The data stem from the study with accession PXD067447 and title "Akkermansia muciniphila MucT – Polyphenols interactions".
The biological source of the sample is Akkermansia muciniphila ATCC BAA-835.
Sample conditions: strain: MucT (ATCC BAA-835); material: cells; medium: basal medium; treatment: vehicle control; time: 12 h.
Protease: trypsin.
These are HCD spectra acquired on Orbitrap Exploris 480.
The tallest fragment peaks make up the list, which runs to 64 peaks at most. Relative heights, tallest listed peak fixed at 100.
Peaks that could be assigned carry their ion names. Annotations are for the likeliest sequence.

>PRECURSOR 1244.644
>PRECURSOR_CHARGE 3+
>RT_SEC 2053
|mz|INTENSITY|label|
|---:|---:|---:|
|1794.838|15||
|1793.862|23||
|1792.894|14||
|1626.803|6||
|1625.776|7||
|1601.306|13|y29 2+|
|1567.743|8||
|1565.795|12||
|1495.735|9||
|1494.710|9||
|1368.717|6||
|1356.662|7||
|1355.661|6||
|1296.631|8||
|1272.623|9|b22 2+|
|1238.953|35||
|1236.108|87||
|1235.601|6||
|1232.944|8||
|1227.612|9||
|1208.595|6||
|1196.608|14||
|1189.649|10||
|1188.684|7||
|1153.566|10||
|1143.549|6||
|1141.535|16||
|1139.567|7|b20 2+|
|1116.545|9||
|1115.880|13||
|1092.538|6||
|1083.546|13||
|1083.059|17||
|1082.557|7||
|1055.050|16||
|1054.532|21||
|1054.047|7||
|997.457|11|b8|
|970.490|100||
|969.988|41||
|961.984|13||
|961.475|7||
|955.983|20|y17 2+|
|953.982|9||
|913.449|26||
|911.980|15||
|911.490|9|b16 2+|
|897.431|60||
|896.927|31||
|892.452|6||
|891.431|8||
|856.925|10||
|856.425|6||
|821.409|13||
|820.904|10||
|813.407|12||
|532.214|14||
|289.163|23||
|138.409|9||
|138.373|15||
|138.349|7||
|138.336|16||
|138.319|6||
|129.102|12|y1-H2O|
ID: RFVQMYGDVVLGVQKTPDEDHEPFETAIAAIKK (possible)